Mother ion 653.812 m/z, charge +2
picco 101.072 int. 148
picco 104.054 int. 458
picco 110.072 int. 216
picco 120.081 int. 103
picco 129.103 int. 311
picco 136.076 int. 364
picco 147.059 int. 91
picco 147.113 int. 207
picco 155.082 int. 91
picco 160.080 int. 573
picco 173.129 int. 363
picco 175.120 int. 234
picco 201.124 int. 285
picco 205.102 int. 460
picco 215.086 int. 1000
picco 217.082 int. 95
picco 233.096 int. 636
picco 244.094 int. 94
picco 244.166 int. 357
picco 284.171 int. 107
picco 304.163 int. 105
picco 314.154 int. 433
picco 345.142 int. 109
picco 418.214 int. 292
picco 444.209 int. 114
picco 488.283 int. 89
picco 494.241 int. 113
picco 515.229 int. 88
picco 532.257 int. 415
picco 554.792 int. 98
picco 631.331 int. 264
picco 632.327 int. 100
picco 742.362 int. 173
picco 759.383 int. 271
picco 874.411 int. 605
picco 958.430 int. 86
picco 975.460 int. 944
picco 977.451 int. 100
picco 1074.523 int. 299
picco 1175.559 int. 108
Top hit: MTVTDQVNC[Propionamide]PK [high]
Modified residues: propionamide on C9; Calculated monoisotopic mass: 1305.6057 Da; Intensity explained: 77%; Bond coverage: 9 of 10; Measured neutral mass: 1305.609 Da; Residues the ladder does not order: M1-T2
Ion assignments: {"y1": 147.113, "y2": 244.166, "y3": 418.214, "y4": 532.257, "y5": 631.331, "y6": 759.383, "y7": 874.411, "y8": 975.460, "y9": 1074.523, "b2": 233.096, "y1-H2O": 129.103, "y4-NH3": 515.229, "y6-NH3": 742.362, "y8-NH3": 958.430, "b2-H2O": 215.086, "b3-H2O": 314.154, "a2": 205.102, "internal TV-CO": 173.129, "internal TV": 201.124, "internal TD": 217.082, "internal DQ": 244.094, "internal TDQ": 345.142, "internal VTDQ": 444.209, "Q immonium": 101.072, "M immonium": 104.054}

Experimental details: Taxonomy: Homo sapiens. Brain homogenised, sarkosyl-insoluble fraction isolated, FASP digestion with trypsin, C18 desalting; nanoLC (120 min gradient, C18) on Q Exactive, label-free DDA with HCD. The sample: material: brain tissue, Brodmann area 39; extract: sarkosyl-insoluble fraction; clinical group: progressive supranuclear palsy. Protein cleavage by trypsin. Instrument: Q Exactive HF; fragmentation: HCD.